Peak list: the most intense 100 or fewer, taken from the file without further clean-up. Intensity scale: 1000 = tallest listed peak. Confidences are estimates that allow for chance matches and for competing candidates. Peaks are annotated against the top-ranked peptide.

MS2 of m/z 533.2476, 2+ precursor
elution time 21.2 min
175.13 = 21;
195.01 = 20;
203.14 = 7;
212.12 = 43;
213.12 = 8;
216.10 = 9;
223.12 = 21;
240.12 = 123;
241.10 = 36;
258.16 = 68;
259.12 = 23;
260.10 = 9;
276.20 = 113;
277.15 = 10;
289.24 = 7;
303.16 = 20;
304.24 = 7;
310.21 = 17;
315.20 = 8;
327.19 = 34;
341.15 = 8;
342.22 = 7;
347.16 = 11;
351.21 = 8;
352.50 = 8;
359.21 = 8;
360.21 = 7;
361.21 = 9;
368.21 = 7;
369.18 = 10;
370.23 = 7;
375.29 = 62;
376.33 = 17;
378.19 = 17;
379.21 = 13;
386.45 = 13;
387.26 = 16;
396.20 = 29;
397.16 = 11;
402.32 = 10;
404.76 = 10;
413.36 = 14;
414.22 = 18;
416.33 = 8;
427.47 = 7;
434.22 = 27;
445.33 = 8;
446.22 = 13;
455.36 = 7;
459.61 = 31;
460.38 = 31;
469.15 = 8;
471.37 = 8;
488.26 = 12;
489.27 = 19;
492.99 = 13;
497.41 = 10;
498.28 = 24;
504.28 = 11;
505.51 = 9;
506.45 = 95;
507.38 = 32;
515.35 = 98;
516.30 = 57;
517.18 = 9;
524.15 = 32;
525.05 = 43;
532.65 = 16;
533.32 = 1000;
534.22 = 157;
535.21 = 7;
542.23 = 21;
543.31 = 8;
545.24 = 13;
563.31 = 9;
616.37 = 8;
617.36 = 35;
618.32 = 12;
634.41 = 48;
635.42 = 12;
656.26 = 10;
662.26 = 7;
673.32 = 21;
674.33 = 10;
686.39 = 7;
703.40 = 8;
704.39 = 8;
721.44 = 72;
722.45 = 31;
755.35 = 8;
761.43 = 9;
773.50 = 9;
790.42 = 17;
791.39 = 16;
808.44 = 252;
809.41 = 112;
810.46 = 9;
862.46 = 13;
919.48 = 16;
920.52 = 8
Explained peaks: 276.20 (y2), 375.29 (y3), 506.45 (y4), 634.41 (y5), 721.44 (y6), 808.44 (y7), 258.16 (b2), 489.27 (y4-NH3), 616.37 (y5-H2O), 617.36 (y5-NH3), 703.40 (y6-H2O), 704.39 (y6-NH3), 240.12 (b2-H2O), 327.19 (b3-H2O), 414.22 (b4-H2O), 542.23 (b5-H2O), 673.32 (b6-H2O), 524.15 (prec-H2O^2), 376.33 (y3 M+1), 507.38 (y4 M+1), 618.32 (y5-NH3 M+1), 635.42 (y5 M+1), 722.45 (y6 M+1), 809.41 (y7 M+1)
Interpretation: EQSSQMVEK
Estimated confidence: 99%
Chemical formula: C42H72N12O18S | Mass error: -0.2 ppm | Observed mass: 1064.481 Da | Order not fixed by the main ion series: E1-Q2, E8-K9

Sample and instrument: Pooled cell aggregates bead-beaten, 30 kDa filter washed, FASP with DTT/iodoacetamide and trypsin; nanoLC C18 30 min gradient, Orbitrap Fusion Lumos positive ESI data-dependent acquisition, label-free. Conditions of this sample: organism: enrichment culture (Acetobacterium wieringae and Comamonas sp.); material: cells; medium: H2/bicarbonate minimal medium; treatment: no isoprene; time: 10 days. Proteins were cut into peptides with trypsin. Instrument = Orbitrap Fusion Lumos; fragmentation = HCD. Low-resolution MS/MS; allow 0.5 m/z on fragment masses.